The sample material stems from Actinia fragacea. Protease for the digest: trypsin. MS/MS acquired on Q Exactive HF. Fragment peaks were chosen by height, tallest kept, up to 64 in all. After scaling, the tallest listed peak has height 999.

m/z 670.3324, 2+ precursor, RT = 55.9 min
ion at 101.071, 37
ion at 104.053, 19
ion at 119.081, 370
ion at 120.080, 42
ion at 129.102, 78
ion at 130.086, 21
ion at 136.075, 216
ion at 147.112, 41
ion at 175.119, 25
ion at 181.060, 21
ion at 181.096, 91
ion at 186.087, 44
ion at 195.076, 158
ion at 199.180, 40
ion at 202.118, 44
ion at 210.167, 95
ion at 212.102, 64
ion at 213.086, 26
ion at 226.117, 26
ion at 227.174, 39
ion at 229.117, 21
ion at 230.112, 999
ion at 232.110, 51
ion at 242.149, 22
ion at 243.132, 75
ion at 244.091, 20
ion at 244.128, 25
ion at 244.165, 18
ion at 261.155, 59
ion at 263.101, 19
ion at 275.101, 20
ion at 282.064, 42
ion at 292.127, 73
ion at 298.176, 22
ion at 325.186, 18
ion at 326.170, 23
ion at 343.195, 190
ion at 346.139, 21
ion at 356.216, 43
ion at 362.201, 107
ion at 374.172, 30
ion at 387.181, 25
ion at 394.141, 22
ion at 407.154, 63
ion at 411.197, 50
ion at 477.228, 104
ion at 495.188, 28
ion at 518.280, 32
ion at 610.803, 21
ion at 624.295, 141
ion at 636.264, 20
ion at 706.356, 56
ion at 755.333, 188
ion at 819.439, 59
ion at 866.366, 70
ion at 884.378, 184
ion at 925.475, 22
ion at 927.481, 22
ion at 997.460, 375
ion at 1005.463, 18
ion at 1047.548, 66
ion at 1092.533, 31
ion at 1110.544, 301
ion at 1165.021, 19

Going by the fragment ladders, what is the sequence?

Precursor m/z 670.3324 at 2+ works out to 1338.650 Da neutral mass.

y ladder from the C-terminus, baseline water + proton = 19.018:
y1 147.112: +128.094 = K
y2 261.155: +114.043 = N
y3 362.201: +101.046 = T
y4 477.228: +115.027 = D
y5 624.295: +147.067 = F
y6 755.333: +131.038 = M
y7 884.378: +129.045 = E
y8 997.460: +113.082 = L/I
y9 1110.544: +113.084 = L/I
Subtract the last y ion from the whole peptide (MH+): 229.11 = a gap (could be Q + T, in either order)

The b ions, taken from the N-terminus, build up from a proton (1.007):
b2 230.112: +229.105 = a gap (could be Q + T, in either order)
b3 343.195: +113.083 = L/I

Together the steps give [gap 229.105]LLEMFDTNK, with each open stretch written as its mass. Mass does not tell L from I, so L stands for either.

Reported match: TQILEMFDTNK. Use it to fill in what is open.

229.105: TQ, 229.106 by calculation
Its calculated mass is 1338.649 Da, and the precursor gives 1338.650.

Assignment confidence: 99%
Explained peaks: imm. Q at 101.071, imm. M at 104.053, imm. F at 120.080, y(1)-H2O at 129.102, y(1)-NH3 at 130.086, y(1) at 147.112, int IL-CO at 199.180, a(2) at 202.118, b(2)-H2O at 212.102, b(2)-NH3 at 213.086, int IL at 227.174, b(2) at 230.112, int QI at 242.149, int LE at 243.132, y(2)-NH3 at 244.128, y(2) at 261.155, int FD at 263.101, b(3)-H2O at 325.186, b(3)-NH3 at 326.170, b(3) at 343.195, int ILE at 356.216, y(3) at 362.201, int LEM at 374.172, int MFD at 394.141, y(4) at 477.228, int MFDT at 495.188, y(10)-H2O²⁺ at 610.803, y(5) at 624.295, y(6) at 755.333, y(7)-H2O at 866.366, y(7) at 884.378, y(8) at 997.460, y(9)-H2O at 1092.533, y(9) at 1110.544